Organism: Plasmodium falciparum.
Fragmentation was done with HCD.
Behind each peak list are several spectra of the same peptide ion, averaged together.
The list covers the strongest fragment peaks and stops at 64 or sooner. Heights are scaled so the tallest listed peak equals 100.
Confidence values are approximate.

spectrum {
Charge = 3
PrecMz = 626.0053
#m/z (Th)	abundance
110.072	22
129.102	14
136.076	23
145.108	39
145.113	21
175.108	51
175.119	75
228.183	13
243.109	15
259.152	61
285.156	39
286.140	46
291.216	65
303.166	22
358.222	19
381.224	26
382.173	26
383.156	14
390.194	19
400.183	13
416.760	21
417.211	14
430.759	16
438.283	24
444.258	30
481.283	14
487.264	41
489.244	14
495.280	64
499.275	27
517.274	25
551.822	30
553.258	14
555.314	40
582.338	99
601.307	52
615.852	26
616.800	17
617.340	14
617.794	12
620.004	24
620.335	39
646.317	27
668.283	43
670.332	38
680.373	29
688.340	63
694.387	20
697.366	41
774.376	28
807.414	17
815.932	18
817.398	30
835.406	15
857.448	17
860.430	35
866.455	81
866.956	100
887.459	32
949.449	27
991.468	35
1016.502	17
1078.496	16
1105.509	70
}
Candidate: (itraq4)-TNEK(itraq4)VELQELNDR [0.99]
Modified residues: an iTRAQ 4-plex tag on the N-terminus and an iTRAQ 4-plex tag on K4; Monoisotopic mass: 1874.9941 Da; Share of listed intensity explained: 27%; Backbone bonds with an ion: 9 of 12
Peak annotations:
* 175.119 = y1
* 517.274 = y4
* 646.317 = y5
* 774.376 = y6
* 887.459 = y7
* 1016.502 = y8
* 694.387 = y10++
* 815.932 = y12++
* 489.244 = b3
* 381.224 = b4++
* 430.759 = b5++
* 495.280 = b6++
* 551.822 = b7++
* 615.852 = b8++
* 680.373 = b9++
* 807.414 = y12-NH3++
* 620.004 = precursor-H2O+++
* 620.335 = precursor-NH3+++
* 145.108 = intact tag